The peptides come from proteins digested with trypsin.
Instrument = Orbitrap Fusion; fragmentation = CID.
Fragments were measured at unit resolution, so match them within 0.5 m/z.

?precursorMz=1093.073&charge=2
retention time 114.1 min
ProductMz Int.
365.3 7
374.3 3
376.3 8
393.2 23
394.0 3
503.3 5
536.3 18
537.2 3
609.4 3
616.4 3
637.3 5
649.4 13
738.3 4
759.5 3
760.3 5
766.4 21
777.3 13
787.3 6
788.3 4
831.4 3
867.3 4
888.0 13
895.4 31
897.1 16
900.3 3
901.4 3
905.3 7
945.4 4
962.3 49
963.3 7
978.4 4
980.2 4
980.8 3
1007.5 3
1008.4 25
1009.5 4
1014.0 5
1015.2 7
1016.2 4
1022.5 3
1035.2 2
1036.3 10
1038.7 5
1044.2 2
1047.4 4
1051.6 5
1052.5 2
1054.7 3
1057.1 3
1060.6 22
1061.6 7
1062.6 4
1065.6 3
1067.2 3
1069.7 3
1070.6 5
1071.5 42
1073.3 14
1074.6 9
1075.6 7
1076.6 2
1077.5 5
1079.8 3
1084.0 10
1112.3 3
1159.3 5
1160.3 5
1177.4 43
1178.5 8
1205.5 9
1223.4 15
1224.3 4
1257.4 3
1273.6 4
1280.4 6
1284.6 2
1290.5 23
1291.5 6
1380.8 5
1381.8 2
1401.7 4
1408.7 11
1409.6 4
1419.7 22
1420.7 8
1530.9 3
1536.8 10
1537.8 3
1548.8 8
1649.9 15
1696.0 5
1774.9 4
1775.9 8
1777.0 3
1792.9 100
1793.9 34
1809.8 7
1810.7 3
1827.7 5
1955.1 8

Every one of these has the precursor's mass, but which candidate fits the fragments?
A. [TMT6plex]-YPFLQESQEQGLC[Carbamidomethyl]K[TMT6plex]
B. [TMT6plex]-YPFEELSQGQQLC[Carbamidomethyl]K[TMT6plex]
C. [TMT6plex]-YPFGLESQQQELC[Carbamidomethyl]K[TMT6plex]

Final answer: B, [TMT6plex]-YPFEELSQGQQLC[Carbamidomethyl]K[TMT6plex].

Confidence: confident
Fragment matches: y_1 at 376.3, y_2 at 536.3, y_3 at 649.4, y_4 at 777.3, y_6 at 962.3, y_8 at 1177.4, y_9 at 1290.5, y_10 at 1419.7, y_11 at 1548.8, y_12 at 1696.0, y_13 at 1792.9, y_13++ at 897.1, b_1 at 393.2, b_3 at 637.3, b_4 at 766.4, b_5 at 895.4, b_6 at 1008.4, b_8 at 1223.4, b_9 at 1280.4, b_10 at 1408.7, b_11 at 1536.8, b_12 at 1649.9, b_13 at 1809.8, y_4-H2O at 759.5, y_4-NH3 at 760.3, y_6-NH3 at 945.4, y_9-NH3 at 1273.6, y_10-H2O at 1401.7, y_11-H2O at 1530.9, y_13-H2O at 1774.9, y_13-NH3 at 1775.9, y_13-H2O++ at 888.0, b_7-H2O at 1077.5, b_8-H2O at 1205.5, a_1 at 365.3, a_3 at 609.4, a_4 at 738.3, a_5 at 867.3, parent-H2O++ at 1084.0, b_1 isotope at 394.0, y_2 isotope at 537.2, y_6 isotope at 963.3, b_6 isotope at 1009.5, y_8 isotope at 1178.5, b_8 isotope at 1224.3, y_9 isotope at 1291.5, b_10 isotope at 1409.6, y_10 isotope at 1420.7, b_11 isotope at 1537.8, y_13-NH3 isotope at 1777.0, y_13 isotope at 1793.9, b_13 isotope at 1810.7